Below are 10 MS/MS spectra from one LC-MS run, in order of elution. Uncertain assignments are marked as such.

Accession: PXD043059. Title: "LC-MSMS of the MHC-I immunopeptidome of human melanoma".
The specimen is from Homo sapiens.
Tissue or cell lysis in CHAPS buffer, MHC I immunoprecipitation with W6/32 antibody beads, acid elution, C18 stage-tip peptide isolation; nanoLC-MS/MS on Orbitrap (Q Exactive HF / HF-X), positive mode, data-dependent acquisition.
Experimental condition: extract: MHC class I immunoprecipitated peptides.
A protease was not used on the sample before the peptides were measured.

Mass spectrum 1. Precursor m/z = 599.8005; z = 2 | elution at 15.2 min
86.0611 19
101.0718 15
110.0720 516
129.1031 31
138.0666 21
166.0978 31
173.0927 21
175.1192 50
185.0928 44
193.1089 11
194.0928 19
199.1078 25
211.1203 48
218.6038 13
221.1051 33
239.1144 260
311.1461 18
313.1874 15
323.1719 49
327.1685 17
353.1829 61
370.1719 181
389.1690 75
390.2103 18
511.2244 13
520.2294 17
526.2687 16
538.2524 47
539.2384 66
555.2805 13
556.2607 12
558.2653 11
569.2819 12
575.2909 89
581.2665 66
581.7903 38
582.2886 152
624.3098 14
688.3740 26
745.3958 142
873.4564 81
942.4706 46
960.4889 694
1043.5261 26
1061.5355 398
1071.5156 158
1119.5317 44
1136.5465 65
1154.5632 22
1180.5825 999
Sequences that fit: no peptide assigned
Observed mass: 1197.586 Da

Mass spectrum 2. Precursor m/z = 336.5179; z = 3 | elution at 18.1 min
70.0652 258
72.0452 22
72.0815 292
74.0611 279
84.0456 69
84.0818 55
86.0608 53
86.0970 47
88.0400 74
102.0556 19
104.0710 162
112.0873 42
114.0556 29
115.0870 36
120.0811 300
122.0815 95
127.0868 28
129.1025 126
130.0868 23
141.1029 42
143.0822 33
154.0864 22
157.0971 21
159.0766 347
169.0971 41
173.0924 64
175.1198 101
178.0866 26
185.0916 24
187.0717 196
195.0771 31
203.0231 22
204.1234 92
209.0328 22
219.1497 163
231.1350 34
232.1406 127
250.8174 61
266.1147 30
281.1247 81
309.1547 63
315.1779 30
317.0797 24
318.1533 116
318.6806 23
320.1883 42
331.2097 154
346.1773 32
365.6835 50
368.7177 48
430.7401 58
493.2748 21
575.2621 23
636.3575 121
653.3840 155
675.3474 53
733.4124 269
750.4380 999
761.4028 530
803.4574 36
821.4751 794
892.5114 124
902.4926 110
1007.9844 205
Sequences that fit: not identified
Observed mass: 1006.532 Da

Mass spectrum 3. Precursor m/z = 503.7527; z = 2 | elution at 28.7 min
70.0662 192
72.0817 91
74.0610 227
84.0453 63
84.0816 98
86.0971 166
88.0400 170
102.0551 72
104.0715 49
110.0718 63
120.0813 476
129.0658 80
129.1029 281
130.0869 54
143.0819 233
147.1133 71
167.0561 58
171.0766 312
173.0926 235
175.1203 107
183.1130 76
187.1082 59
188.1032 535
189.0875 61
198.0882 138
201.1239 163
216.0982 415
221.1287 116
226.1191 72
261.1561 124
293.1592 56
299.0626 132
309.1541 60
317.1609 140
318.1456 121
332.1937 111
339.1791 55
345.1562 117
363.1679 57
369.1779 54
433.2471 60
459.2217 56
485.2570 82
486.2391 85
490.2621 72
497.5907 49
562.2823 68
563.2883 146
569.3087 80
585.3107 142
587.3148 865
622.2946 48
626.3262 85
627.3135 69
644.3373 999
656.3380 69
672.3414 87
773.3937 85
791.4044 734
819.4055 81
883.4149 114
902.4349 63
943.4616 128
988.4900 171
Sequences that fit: unassigned
Observed mass: 1005.491 Da

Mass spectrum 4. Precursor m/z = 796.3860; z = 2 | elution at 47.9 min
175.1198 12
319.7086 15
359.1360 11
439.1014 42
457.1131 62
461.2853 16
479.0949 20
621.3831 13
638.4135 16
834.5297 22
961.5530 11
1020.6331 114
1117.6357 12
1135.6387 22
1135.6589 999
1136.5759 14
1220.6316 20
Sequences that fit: unknown
Observed mass: 1590.757 Da

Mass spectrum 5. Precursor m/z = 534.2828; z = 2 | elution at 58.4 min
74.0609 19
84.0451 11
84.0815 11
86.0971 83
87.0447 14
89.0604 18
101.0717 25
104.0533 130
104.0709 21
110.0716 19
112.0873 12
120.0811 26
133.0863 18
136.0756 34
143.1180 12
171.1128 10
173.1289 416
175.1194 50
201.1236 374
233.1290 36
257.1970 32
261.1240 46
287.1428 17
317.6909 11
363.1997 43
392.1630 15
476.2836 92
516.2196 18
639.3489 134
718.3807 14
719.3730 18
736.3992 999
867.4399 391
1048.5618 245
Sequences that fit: no reliable match
Observed mass: 1066.551 Da

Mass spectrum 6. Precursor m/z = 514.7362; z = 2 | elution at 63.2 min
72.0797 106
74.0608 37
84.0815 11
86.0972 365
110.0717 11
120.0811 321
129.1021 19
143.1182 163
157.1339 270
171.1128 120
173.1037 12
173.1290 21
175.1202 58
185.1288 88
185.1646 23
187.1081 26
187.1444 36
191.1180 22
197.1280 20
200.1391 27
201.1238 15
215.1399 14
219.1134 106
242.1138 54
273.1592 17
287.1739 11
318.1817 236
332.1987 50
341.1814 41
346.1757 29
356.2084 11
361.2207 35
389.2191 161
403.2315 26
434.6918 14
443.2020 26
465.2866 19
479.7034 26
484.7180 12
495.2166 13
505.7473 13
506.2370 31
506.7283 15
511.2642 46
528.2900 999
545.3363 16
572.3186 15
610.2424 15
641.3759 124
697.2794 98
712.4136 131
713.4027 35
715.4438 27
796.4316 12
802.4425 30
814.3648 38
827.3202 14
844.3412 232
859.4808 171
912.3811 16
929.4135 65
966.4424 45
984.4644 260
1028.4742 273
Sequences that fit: no reliable match
Observed mass: 1027.458 Da
Several fragments fit a peptide of similar m/z: AVFAIPAANR, 2+, precursor 515.30. Ions: b2 171.1128, y1 175.1202, b3 318.1817, b4 389.2191, y5 528.2900, y6 641.3759, y7 712.4136, y8 859.4808

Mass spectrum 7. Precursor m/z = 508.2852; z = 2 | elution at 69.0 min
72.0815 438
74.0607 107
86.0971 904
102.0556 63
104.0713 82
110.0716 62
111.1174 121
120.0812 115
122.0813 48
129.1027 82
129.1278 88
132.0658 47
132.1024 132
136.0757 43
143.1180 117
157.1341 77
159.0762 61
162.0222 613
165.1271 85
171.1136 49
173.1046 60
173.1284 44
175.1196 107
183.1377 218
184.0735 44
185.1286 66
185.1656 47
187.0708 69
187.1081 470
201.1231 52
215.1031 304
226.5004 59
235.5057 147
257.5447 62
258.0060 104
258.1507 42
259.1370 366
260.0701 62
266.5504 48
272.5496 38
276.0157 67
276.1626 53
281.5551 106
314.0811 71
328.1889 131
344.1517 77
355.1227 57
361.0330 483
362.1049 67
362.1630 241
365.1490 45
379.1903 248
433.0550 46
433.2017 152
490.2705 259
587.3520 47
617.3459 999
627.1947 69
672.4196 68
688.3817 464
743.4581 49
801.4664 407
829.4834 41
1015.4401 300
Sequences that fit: none found
Observed mass: 1014.556 Da

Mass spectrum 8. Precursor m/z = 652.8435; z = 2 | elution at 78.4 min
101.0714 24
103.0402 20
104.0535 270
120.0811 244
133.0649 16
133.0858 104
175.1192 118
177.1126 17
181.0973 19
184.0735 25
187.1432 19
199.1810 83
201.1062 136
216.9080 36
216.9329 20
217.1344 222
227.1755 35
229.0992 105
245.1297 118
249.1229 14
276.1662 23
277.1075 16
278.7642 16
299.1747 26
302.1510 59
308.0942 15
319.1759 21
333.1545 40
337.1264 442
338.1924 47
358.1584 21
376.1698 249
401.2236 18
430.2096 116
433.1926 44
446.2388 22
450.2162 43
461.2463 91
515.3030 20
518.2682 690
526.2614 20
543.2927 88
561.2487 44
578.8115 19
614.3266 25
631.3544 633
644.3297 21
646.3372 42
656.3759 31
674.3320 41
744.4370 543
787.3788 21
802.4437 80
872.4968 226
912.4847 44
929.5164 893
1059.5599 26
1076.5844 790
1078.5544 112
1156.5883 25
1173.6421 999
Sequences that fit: unknown
Observed mass: 1303.672 Da

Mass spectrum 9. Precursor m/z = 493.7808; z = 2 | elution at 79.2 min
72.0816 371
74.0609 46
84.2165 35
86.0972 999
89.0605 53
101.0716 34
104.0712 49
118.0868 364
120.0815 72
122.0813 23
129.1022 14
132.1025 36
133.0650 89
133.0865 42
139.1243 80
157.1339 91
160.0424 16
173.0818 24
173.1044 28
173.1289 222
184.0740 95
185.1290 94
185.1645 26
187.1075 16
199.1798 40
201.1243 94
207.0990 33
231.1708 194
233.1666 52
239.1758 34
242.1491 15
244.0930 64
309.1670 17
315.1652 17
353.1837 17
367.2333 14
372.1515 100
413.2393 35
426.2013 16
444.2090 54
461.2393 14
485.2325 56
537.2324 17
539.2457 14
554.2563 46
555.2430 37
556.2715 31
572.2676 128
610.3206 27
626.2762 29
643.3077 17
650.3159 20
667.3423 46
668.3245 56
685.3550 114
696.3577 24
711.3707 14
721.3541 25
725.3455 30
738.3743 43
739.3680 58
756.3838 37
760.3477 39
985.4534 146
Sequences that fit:
* SLNEQIALV (95%)
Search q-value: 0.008
Observed mass: 985.547 Da
Residues whose order the peaks leave open: S1-L2
Fragment annotation:
immonium V: 72.0816
immonium L/I: 86.0972
immonium Q: 101.0716
y1: 118.0868
internal-IA-CO: 157.1339
a2: 173.1289
internal-IA: 185.1290
b2: 201.1243
y2: 231.1708
internal-QI: 242.1491
internal-NE: 244.0930
b3: 315.1652
internal-NEQ: 372.1515
b4-H2O: 426.2013
b4: 444.2090
internal-LNEQ: 485.2325
b5-H2O: 554.2563
b5-NH3: 555.2430
b5: 572.2676
b6-H2O: 667.3423
b6-NH3: 668.3245
b6: 685.3550
b7-H2O: 738.3743
b7-NH3: 739.3680
b7: 756.3838

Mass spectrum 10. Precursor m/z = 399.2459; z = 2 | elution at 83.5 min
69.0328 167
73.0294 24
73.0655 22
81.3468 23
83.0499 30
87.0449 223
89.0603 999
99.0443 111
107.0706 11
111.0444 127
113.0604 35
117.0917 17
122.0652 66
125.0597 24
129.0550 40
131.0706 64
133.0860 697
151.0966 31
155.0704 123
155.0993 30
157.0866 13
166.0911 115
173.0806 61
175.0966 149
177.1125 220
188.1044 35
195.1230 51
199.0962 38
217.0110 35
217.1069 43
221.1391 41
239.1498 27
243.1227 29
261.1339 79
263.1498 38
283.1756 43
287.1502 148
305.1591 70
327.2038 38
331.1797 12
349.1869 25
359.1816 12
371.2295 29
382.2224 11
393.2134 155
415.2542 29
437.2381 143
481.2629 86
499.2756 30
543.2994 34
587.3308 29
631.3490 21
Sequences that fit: none found
Observed mass: 796.477 Da